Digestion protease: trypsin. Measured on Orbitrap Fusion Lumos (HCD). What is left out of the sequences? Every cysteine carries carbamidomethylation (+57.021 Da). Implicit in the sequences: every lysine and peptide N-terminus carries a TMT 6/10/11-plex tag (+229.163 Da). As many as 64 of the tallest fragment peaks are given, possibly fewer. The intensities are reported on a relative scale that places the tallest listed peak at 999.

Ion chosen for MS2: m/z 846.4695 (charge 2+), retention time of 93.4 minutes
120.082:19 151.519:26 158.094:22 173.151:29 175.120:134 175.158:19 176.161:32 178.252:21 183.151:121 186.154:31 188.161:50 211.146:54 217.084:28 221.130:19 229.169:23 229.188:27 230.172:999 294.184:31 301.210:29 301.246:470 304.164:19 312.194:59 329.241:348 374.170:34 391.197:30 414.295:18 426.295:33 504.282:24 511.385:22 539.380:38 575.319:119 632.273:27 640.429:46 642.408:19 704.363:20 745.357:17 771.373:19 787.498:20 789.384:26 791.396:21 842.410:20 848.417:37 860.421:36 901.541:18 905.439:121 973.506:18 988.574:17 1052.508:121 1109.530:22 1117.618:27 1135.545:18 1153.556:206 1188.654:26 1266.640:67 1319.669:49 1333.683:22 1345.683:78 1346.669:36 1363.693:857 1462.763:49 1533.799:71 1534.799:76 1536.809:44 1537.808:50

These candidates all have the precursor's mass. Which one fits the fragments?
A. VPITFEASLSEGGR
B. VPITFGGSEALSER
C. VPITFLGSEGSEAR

Candidate B, VPITFGGSEALSER.

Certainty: firm
Interpreted peaks: 175.120 -> y1; 304.164 -> y2; 391.197 -> y3; 504.282 -> y4; 575.319 -> y5; 704.363 -> y6; 791.396 -> y7; 848.417 -> y8; 905.439 -> y9; 1052.508 -> y10; 1153.556 -> y11; 1266.640 -> y12; 1363.693 -> y13; 329.241 -> b1; 426.295 -> b2; 539.380 -> b3; 640.429 -> b4; 787.498 -> b5; 901.541 -> b7; 988.574 -> b8; 1117.618 -> b9; 1188.654 -> b10; 158.094 -> y1-NH3; 374.170 -> y3-NH3; 1135.545 -> y11-H2O; 1345.683 -> y13-H2O; 1346.669 -> y13-NH3; 301.246 -> a1; 511.385 -> a3; 183.151 -> internal PI-CO; 211.146 -> internal PI; 217.084 -> internal SE; 294.184 -> internal PIT-H2O; 312.194 -> internal PIT; 120.082 -> imm(F); 230.172 -> whole tag